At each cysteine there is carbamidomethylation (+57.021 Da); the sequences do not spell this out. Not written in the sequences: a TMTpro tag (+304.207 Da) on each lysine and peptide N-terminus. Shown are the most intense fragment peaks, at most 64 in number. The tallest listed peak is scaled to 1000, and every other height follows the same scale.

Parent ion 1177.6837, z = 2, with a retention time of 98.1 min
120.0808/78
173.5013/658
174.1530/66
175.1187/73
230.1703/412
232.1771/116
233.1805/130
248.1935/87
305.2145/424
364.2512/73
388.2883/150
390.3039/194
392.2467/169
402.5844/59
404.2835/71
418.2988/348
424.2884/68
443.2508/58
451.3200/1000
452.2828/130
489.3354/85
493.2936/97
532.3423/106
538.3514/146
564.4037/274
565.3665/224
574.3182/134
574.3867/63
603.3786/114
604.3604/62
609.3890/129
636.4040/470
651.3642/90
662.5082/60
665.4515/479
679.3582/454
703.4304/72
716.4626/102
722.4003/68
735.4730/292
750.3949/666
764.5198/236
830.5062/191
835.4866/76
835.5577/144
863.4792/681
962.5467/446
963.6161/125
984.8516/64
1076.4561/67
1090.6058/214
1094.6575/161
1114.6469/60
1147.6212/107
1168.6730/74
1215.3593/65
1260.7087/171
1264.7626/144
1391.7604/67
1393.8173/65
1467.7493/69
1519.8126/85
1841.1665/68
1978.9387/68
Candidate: STGEALVQGLMGAAVTLK
Conf.: 99%
Chemical formula: C91[13C]14H182N22[15N]4O31S
Theoretical neutral mass: 2353.3536 Da
Matched intensity: 54%
Backbone bonds with an ion: 15 of 17
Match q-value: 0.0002
Fragment matches:
305.21 → whole tag
364.25 → a1
392.25 → b1
451.32 → y1
493.29 → b2
564.40 → y2
651.36 → a4
665.45 → y3
679.36 → b4
722.40 → a5
750.39 → b5
764.52 → y4
835.49 → a6
835.56 → y5
863.48 → b6
962.55 → b7
963.62 → y7
1090.61 → b8
1094.66 → y8
1147.62 → b9
1168.67 → prec-H2O++
1260.71 → b10
1264.76 → y10
1391.76 → b11
1519.81 → b13

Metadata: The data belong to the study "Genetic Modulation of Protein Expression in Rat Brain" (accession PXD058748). Species of origin: Rattus norvegicus. Sample details: material: whole brain. The protein sample was treated with trypsin for digestion. These are HCD spectra acquired on Orbitrap Fusion.